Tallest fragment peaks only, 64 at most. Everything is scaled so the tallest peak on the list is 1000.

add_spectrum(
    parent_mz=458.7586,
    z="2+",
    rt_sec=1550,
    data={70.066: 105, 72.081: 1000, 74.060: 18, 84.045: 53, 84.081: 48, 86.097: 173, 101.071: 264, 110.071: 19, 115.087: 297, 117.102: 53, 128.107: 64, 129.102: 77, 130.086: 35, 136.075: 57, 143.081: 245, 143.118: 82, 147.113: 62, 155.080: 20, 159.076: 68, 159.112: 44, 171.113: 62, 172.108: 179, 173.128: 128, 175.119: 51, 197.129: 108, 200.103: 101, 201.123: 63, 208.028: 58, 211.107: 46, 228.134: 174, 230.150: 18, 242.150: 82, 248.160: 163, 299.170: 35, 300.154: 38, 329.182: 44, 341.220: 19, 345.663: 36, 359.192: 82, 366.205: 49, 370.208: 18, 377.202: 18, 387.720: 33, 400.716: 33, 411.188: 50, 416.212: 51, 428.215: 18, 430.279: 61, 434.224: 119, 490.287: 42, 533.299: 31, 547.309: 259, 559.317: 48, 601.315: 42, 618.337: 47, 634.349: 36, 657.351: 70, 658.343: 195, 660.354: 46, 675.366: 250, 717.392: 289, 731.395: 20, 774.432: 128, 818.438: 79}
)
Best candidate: AAVQIE[+57.0215]TK 75%
Fragment annotation: 72.081 (imm V), 74.060 (imm T), 84.045 (imm Q-NH3), 84.081 (imm K-NH3), 86.097 (imm L/I), 101.071 (imm Q), 115.087 (a2), 129.102 (y1-H2O), 130.086 (y1-NH3), 143.081 (b2), 143.118 (AV-CO internal), 147.113 (y1), 171.113 (AV internal), 228.134 (VQ internal), 230.150 (y2-H2O), 242.150 (b3), 248.160 (y2), 299.170 (AVQ internal), 300.154 (IE[+57.0215] internal), 329.182 (y5-H2O++), 341.220 (VQI internal), 370.208 (b4), 387.720 (y6++), 416.212 (y3-H2O), 428.215 (QIE[+57.0215] internal), 434.224 (y3), 547.309 (y4), 657.351 (y5-H2O), 658.343 (y5-NH3), 675.366 (y5), 774.432 (y6)

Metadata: This sample is of Amycolatopsis mediterranei S699 origin. Experimental condition: material: cells. Digestion protease: trypsin. Acquisition instrument: Q Exactive.